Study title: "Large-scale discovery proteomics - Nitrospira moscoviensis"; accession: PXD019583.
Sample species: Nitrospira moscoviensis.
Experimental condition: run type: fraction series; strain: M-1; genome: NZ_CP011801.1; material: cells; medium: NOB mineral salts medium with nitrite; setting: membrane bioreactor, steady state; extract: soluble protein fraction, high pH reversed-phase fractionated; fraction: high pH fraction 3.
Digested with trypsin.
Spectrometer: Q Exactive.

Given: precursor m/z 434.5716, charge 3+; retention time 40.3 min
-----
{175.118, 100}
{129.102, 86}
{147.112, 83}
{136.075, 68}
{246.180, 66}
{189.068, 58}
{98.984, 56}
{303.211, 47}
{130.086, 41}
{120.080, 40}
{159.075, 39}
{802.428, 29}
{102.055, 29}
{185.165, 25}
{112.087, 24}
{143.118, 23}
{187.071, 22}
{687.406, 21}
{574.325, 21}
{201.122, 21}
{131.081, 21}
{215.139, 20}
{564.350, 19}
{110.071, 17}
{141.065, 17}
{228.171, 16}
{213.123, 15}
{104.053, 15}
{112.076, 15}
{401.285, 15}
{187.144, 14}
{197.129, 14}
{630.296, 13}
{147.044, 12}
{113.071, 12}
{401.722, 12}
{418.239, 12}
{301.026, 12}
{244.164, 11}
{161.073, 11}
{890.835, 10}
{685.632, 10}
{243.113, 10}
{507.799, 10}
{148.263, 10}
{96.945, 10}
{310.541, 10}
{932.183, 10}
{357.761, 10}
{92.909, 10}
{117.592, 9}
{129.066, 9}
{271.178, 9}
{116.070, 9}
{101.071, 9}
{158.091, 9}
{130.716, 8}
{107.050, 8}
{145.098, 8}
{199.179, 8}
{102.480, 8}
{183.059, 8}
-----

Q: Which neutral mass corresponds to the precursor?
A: Taking the proton mass 1.00728 off the m/z and then multiplying by 3 gives 1300.693 Da.

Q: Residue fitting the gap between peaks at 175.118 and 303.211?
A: The difference is 128.093, which corresponds to lysine (K), residue mass 128.095.

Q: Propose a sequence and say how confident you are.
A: TGELVDLGVDKR
Assignment confidence: near certain
Competing matches: nothing close

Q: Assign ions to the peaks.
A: 175.118 = y(1) | 303.211 = y(2) | 418.239 = y(3) | 574.325 = y(5) | 687.406 = y(6) | 802.428 = y(7) | 401.722 = y(7)^2 | 507.799 = y(9)^2 | 159.075 = b(2) | 158.091 = y(1)-17 | 141.065 = b(2)-18 | 131.081 = a(2) | 102.055 = imm E | 112.087 = imm R-17

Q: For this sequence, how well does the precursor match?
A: Theoretical m/z 434.5735; mass error -4.4 ppm.

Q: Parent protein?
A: Protein RecA (recA, A0A0K2GE94), residues 273 to 284.